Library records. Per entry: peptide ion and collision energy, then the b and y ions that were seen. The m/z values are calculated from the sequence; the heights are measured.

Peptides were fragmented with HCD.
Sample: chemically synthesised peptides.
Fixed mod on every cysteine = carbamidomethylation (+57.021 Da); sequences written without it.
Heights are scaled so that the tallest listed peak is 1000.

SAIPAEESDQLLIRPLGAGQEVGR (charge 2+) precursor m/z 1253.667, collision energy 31
<175.119, 59> (y1)
<331.209, 118> (y3)
<803.973, 1000> (y15^2)
<905.003, 118> (y17^2)
<969.524, 118> (y18^2)
<983.527, 235> (y10)
<1118.090, 118> (y21^2)

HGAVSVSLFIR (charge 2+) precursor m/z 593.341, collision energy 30
<175.119, 130> (y1)
<195.088, 609> (b2)
<266.125, 348> (b3)
<365.193, 261> (b4)
<452.225, 43> (b5)
<635.388, 130> (y5)
<734.456, 130> (y6)
<821.488, 609> (y7)
<920.556, 435> (y8)
<991.594, 565> (y9)
<1048.615, 1000> (y10)

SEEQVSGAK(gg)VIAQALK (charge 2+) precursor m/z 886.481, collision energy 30
<147.113, 130> (y1)
<217.082, 370> (b2)
<260.197, 130> (y2)
<331.234, 170> (y3)
<346.124, 270> (b3)
<459.293, 160> (y4)
<474.183, 510> (b4)
<530.330, 390> (y5)
<556.843, 30> (y10^2)
<573.251, 220> (b5)
<600.359, 50> (y11^2)
<643.414, 280> (y6)
<649.893, 40> (y12^2)
<660.284, 50> (b6)
<742.482, 200> (y7)
<778.444, 60> (y14^2)
<788.342, 40> (b8)
<984.620, 150> (y8)
<1030.480, 40> (b9)
<1055.657, 120> (y9)
<1112.679, 460> (y10)
<1129.548, 40> (b10)
<1199.711, 1000> (y11)
<1298.779, 260> (y12)

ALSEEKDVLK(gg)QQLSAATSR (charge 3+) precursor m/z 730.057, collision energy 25
<175.119, 40> (y1)
<185.128, 200> (b2)
<262.151, 50> (y2)
<272.160, 70> (b3)
<363.199, 90> (y3)
<401.203, 30> (b4)
<417.227, 20> (y8^2)
<434.236, 140> (y4)
<481.257, 70> (y9^2)
<505.273, 230> (y5)
<530.246, 50> (b5)
<592.305, 1000> (y6)
<602.326, 310> (y10^2)
<614.333, 100> (b10^2)
<658.341, 40> (b6)
<658.868, 90> (y11^2)
<678.362, 170> (b11^2)
<705.389, 740> (y7)
<708.402, 50> (y12^2)
<742.391, 200> (b12^2)
<765.915, 50> (y13^2)
<773.368, 100> (b7)
<798.933, 250> (b13^2)
<829.963, 100> (y14^2)
<833.448, 550> (y8)
<842.449, 60> (b14^2)
<872.436, 280> (b8)
<877.968, 40> (b15^2)
<894.484, 130> (y15^2)
<913.486, 30> (b16^2)
<959.005, 110> (y16^2)
<961.506, 380> (y9)
<964.010, 20> (b17^2)
<985.520, 450> (b9)
<1002.521, 660> (y17^2)
<1227.658, 110> (b10)
<1355.717, 20> (b11)

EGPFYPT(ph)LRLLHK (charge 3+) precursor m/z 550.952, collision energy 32
<147.113, 500> (y1)
<187.071, 90> (b2)
<284.172, 210> (y2)
<390.266, 400> (y6^2)
<510.340, 50> (y4)
<529.300, 580> (y8^2)
<610.831, 1000> (y9^2)
<666.441, 90> (y5)
<684.365, 410> (y10^2)
<732.892, 100> (y11^2)
<779.525, 240> (y6)
<1057.592, 110> (y8)

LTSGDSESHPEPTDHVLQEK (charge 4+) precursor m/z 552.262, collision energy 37
<147.113, 380> (y1)
<215.139, 840> (b2)
<259.153, 30> (y4^2)
<276.155, 370> (y2)
<377.216, 430> (y6^2)
<404.214, 280> (y3)
<431.554, 50> (y11^3)
<434.730, 90> (y7^2)
<477.241, 40> (y12^3)
<485.254, 70> (y8^2)
<506.251, 30> (y13^3)
<517.298, 1000> (y4)
<533.780, 1000> (y9^2)
<549.265, 20> (y14^3)
<578.276, 220> (y15^3)
<598.301, 30> (y10^2)
<616.366, 550> (y5)
<616.618, 100> (y16^3)
<635.626, 130> (y17^3)
<646.828, 620> (y11^2)
<664.636, 230> (y18^3)
<687.312, 40> (b19^3)
<715.357, 200> (y12^2)
<753.425, 520> (y6)
<758.873, 200> (y13^2)
<823.394, 100> (y14^2)
<866.910, 270> (y15^2)
<868.452, 180> (y7)
<924.424, 230> (y16^2)
<952.935, 410> (y17^2)
<969.500, 120> (y8)
<996.451, 140> (y18^2)
<1066.553, 720> (y9)
<1195.595, 70> (y10)
<1292.648, 740> (y11)

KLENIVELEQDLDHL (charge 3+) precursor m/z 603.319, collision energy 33
<132.102, 120> (y1)
<242.186, 40> (b2)
<243.140, 200> (b4^2)
<269.161, 540> (y2)
<299.682, 10> (b5^2)
<349.216, 140> (b6^2)
<370.682, 60> (y6^2)
<371.229, 70> (b3)
<384.188, 330> (y3)
<413.737, 50> (b7^2)
<435.204, 20> (y7^2)
<485.272, 210> (b4)
<491.746, 20> (y8^2)
<497.272, 220> (y4)
<598.356, 1000> (b5)
<612.299, 460> (y5)
<697.424, 360> (b6)
<740.357, 350> (y6)
<826.467, 690> (b7)
<869.400, 320> (y7)
<939.551, 200> (b8)
<982.484, 140> (y8)
<1068.594, 50> (b9)
<1111.527, 140> (y9)

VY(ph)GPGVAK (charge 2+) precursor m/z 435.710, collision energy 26
<147.113, 220> (y1)
<218.150, 280> (y2)
<317.218, 30> (y3)
<343.105, 450> (b2)
<374.240, 30> (y4)
<400.127, 90> (b3)
<471.293, 110> (y5)
<528.314, 880> (y6)
<554.201, 220> (b5)
<653.269, 190> (b6)
<724.307, 60> (b7)
<771.344, 1000> (y7)

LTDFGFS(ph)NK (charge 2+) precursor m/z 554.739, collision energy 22
<147.113, 120> (y1)
<215.139, 670> (b2)
<261.156, 70> (y2)
<330.166, 260> (b3)
<428.154, 60> (y3)
<447.673, 40> (y7^2)
<477.234, 130> (b4)
<498.197, 90> (y8^2)
<534.256, 200> (b5)
<632.244, 340> (y5)
<681.324, 150> (b6)
<779.312, 360> (y6)
<894.339, 1000> (y7)
<995.387, 380> (y8)

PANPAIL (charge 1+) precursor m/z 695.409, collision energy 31
<169.097, 120> (b2)
<245.186, 50> (y2)
<283.140, 770> (b3)
<380.193, 90> (b4)
<413.276, 650> (y4)
<451.230, 820> (b5)
<527.319, 110> (y5)
<564.314, 1000> (b6)

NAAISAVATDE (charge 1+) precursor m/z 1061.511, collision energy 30
<186.087, 430> (b2)
<257.124, 1000> (b3)
<263.087, 90> (y2)
<364.135, 90> (y3)
<370.208, 410> (b4)
<435.172, 130> (y4)
<457.241, 110> (b5)
<528.278, 420> (b6)
<534.241, 70> (y5)
<627.346, 320> (b7)
<698.383, 80> (b8)